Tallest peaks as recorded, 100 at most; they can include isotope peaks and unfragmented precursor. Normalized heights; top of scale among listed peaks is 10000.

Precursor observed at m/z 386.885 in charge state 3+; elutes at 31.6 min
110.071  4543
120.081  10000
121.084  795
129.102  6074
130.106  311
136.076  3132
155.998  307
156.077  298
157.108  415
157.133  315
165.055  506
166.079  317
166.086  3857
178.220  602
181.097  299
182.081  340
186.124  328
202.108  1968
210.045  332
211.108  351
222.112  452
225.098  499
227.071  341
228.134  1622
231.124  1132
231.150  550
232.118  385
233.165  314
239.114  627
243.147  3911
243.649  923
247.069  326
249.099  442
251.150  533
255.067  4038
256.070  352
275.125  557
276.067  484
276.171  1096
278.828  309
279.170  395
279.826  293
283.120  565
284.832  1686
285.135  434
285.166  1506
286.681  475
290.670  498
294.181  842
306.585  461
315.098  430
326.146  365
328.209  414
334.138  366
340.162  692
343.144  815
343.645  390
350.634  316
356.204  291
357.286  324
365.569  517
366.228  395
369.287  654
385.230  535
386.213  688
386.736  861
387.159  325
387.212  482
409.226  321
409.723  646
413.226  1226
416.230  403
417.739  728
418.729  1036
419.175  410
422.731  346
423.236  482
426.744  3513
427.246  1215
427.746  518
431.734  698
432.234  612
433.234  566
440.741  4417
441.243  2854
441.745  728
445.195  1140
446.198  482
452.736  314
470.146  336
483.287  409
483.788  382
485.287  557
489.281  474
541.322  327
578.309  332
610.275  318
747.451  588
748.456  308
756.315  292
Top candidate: RQAGKTTHLF (prob. 99%)
PTMs: none | Elemental formula: C51H83N17O14 | Theoretical neutral mass: 1157.6305 Da | Explained intensity: 34% | Species: Homo sapiens | Observed mass: 1157.633 Da
Assigned peaks: y_1 (166.09); y_2 (279.17); y_3 (416.23); b_3 (356.20); b_4 (413.23); b_5 (541.32); b_8(2+) (440.74); b_8-H2O(2+) (431.73); a_3 (328.21); a_4 (385.23); TTH internal (340.16); immonium H (110.07); immonium F (120.08); immonium F M+1 (121.08); b_8-H2O(2+) M+1 (432.23); b_8(2+) M+1 (441.24); b_8(2+) M+2 (441.75)

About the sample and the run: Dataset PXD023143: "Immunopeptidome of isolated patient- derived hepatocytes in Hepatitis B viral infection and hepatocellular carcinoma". Origin (species): Homo sapiens. The sample: extract: HLA-I bound peptides (immunoprecipitation). No enzymatic digestion preceded the measurement of these peptides. Spectra from Orbitrap Fusion Lumos, fragmentation method HCD.